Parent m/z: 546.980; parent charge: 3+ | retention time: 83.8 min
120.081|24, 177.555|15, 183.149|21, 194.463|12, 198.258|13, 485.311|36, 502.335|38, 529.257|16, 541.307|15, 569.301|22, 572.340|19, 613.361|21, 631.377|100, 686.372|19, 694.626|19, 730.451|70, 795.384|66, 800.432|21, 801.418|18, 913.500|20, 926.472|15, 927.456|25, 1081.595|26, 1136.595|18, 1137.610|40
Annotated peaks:
485.311: y4
572.340: y5
686.372: y6
800.432: y7
913.500: y8
1081.595: y10
541.307: y10^2+
1136.595: b11-H2O
1137.610: b11-NH3
120.081: immonium F
Putative IDs: {"FTVPIPALNNSPQLK": 0.90}
PTMs: none; Elemental formula: C76H123N19O21; Matched intensity: 33%; Backbone bonds with an ion: 6 of 14; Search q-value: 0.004; Species: Rattus norvegicus; Neutral mass: 1637.918 Da

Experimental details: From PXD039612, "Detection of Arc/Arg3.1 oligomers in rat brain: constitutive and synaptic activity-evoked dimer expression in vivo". The sample was sourced from Rattus norvegicus. Peptides were produced with trypsin as the protease. Fragmentation by HCD; spectra measured on Orbitrap Exploris 480.